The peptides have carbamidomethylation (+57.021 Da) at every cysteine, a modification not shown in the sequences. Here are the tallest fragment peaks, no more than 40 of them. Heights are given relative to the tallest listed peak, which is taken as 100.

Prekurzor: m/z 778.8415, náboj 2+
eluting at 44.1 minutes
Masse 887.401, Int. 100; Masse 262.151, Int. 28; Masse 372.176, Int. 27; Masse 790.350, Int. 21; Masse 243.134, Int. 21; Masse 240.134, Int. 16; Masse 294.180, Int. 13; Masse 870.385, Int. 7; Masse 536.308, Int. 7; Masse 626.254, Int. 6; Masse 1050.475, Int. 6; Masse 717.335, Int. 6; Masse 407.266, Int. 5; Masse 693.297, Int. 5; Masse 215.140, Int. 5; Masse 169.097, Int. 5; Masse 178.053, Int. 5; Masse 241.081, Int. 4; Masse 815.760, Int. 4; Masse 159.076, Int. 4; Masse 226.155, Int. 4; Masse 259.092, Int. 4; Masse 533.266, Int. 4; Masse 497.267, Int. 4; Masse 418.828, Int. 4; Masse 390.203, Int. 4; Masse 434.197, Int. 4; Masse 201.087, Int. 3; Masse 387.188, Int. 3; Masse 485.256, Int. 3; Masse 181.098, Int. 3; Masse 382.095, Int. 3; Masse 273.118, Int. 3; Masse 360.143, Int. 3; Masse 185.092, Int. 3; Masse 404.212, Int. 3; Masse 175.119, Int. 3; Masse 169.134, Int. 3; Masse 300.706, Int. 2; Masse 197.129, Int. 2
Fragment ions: y8+ at 887.401, y2+ at 262.151, y7+ at 790.350, internal PPCVGD at 626.254, y6+ at 693.297, internal TG at 159.076, y5+ at 533.266, y4+ at 434.197, internal TGN at 273.118, y1+ at 175.119
Sequence: FSTGNYPPCVGDSR
Match probability: 99%
Alternatives: none
Modifications: only the fixed ones | Chemical formula: C66H97N19O23S | Monoisotopic mass: 1555.6725 Da | Intensity explained: 49% | Neutral mass: 1555.668 Da | Order not shown by the fragments: F1-Y6, G11-D12

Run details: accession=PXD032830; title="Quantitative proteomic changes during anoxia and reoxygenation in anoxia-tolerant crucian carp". Sample conditions: organism: Carassius carassius. Peptides were produced with trypsin as the protease. The spectra were recorded on Q Exactive.